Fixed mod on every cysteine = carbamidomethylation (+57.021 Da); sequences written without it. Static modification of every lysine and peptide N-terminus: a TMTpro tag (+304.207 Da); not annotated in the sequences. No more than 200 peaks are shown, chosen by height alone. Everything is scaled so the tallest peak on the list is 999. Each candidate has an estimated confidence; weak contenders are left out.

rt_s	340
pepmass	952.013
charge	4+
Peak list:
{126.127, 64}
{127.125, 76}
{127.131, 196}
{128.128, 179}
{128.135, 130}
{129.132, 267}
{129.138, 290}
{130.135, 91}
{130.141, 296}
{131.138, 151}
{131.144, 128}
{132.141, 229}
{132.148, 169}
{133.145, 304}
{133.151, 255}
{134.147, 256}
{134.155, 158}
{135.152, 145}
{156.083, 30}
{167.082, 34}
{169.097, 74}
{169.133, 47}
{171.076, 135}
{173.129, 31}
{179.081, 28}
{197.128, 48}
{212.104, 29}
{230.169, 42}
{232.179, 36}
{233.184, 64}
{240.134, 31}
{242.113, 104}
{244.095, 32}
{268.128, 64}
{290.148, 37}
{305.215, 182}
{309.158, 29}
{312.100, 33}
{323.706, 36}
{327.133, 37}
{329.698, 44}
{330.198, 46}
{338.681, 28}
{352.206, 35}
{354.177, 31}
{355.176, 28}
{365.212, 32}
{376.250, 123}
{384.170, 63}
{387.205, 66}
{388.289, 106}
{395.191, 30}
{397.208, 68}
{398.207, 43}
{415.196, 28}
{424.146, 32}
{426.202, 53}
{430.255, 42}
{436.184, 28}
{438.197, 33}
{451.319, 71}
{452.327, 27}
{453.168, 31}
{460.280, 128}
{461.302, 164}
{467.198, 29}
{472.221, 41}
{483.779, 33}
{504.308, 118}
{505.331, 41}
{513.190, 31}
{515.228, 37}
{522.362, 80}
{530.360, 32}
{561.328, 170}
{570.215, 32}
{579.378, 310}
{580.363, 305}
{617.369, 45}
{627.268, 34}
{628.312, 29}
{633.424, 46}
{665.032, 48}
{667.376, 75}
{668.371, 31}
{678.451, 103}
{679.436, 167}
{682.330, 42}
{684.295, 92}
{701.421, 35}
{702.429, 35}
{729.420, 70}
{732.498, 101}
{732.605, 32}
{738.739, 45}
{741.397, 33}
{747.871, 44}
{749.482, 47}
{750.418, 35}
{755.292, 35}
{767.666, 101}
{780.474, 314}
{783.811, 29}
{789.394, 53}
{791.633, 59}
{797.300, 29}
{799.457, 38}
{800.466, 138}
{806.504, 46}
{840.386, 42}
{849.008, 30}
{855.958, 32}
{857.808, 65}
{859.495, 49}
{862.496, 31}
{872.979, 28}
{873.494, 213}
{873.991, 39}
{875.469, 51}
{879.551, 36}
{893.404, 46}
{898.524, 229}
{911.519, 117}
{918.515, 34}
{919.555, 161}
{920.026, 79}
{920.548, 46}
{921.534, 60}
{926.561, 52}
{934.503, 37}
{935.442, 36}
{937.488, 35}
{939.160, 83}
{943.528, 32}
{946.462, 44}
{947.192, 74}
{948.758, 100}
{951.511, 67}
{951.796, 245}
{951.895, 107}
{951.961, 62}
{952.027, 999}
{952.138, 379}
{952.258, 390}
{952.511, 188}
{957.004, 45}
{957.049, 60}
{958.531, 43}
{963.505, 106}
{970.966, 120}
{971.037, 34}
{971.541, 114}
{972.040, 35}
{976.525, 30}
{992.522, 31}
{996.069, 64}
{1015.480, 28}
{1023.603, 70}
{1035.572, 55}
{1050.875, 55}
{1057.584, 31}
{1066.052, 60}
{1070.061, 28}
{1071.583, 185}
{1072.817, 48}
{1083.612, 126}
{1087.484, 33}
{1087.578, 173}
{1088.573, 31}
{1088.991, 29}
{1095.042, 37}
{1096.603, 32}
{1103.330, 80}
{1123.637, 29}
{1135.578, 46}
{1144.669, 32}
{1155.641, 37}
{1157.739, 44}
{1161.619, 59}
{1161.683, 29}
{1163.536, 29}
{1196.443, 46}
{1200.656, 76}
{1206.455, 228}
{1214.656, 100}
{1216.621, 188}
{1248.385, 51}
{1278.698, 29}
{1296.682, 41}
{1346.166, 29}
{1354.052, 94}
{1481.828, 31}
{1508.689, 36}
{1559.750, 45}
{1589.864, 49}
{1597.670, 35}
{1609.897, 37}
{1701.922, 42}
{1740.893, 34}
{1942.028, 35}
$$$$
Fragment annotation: y2 = 580.363, y3 = 679.436, y4 = 780.474, y5 = 879.551, b1 = 376.250, b2 = 504.308, b3 = 561.328, b5 = 729.420, b6 = 800.466, b8 = 958.531, b9 = 1087.578, b10 = 1216.621, b12 2+ = 873.494, b14 2+ = 971.541, b16 2+ = 1071.583, b18 2+ = 1155.641, int PAA = 240.134, int QGPA = 354.177, int PVEA = 397.208, int TVK = 633.424, int VTVK = 732.498, int PKPVEA = 926.561, whole tag = 305.215, reporter ion = 126.127, reporter ion = 127.125, reporter ion = 127.131, reporter ion = 128.128, reporter ion = 128.135, reporter ion = 129.132, reporter ion = 129.138, reporter ion = 130.135, reporter ion = 130.141, reporter ion = 131.138, reporter ion = 131.144, reporter ion = 132.141, reporter ion = 132.148, reporter ion = 133.145, reporter ion = 133.151, reporter ion = 134.147, reporter ion = 134.155, reporter ion = 135.152, b12 2+ iso1 = 873.991, b14 2+ iso1 = 972.040, b9 iso1 = 1088.573
Best hit: AQGPAASAEEPKPVEAPAANSDQTVTVKE [confident]
Share of listed intensity explained: 38%; Bonds covered: 16 of 28; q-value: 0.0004; Protein: Brain acid soluble protein 1 (BASP1, P80723); Measured neutral mass: 3804.023 Da; Order not fixed by the main ion series: P4-A5, S7-A8, P11-K12, P13-V14, E15-A16, P17-A18, A19-T24, K28-E29

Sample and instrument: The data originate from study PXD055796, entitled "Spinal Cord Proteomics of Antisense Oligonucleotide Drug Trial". The biological material was derived from Homo sapiens. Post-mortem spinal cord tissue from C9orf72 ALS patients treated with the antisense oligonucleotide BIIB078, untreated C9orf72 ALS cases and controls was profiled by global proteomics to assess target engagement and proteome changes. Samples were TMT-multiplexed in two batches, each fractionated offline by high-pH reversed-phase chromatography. Sample details: run type: fraction series; material: spinal cord tissue; extract: high-pH reversed-phase peptide fraction; fraction: 58. The peptides result from digestion with trypsin. Fragmentation by HCD; spectra measured on Orbitrap Astral.